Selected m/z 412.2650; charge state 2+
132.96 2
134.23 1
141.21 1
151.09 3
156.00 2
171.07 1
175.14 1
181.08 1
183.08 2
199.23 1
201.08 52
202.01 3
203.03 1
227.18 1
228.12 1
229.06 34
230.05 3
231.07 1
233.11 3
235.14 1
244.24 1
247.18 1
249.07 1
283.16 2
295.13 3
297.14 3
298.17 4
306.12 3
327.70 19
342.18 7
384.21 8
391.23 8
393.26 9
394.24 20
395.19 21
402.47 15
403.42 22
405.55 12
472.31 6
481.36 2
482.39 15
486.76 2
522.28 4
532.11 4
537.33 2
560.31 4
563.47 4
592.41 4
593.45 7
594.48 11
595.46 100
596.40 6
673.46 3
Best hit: DIIFAIK(+4) - fairly confident
Bond coverage: 4 of 6 | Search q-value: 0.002 | Neutral mass: 822.515 Da
Peak annotations: 151.09 [y1 +K(+4)], 482.39 [y4 +FAI], 595.46 [y5 +I], 298.17 [y5++], 229.06 [b2 +DI], 342.18 [b3 +I], 560.31 [b5 +FA], 673.46 [b6 +I], 201.08 [a2], 403.42 [p-H2O++], 596.40 [y5 M+1]

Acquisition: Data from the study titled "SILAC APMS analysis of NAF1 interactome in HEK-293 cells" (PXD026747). Source organism: Homo sapiens. Experimental condition: strain: Flp-In T-REx 293; material: cells; time: 3 h induction. The sample was digested using trypsin. MS/MS acquired on LTQ Orbitrap Elite. MS2 resolution: low (0.5 m/z tolerance).